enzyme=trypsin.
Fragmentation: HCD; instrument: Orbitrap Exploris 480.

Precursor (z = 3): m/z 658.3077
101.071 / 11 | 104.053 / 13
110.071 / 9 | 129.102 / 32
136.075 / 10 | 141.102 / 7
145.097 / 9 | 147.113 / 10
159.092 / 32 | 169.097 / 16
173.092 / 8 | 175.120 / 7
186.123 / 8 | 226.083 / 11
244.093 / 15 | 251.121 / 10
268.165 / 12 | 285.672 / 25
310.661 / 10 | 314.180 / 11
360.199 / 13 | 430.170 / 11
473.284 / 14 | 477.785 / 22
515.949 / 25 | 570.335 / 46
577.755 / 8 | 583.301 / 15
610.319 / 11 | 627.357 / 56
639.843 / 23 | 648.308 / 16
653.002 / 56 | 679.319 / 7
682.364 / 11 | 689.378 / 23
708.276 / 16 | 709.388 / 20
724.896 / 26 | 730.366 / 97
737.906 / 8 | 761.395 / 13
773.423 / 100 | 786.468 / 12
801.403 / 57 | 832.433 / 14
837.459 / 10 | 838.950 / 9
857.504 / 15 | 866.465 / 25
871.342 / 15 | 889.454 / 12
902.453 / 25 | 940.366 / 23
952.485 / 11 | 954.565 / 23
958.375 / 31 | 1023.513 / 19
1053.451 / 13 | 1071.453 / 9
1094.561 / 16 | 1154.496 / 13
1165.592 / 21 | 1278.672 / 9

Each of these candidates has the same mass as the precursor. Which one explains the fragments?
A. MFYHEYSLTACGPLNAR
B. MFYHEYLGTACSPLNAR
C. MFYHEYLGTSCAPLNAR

Option A.

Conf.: confident
Peaks accounted for: 104.05 M immonium, 110.07 H immonium, 136.08 Y immonium, 145.10 internal-TA-CO, 173.09 internal-TA, 175.12 y1, 251.12 a2, 268.17 internal-GPL, 285.67 y5++, 314.18 y6++, 360.20 y3, 430.17 internal-YHE, 473.28 y4, 570.34 y5, 577.76 b9-H2O++, 627.36 y6, 708.28 b5, 730.37 y7, 801.40 y8, 871.34 b6, 902.45 y9, 940.37 b7-H2O, 958.38 b7, 1053.45 b8-H2O, 1071.45 b8, 1154.50 b9-H2O
Probable co-eluting peptide: DVRNYLAGKLTDKTTPAEALQVVK, charge 4, m/z 658.37; its peaks: 147.11 y1, 648.31 b5, 761.40 b6, 786.47 y7, 832.43 b7, 857.50 y8, 889.45 b8, 954.57 y9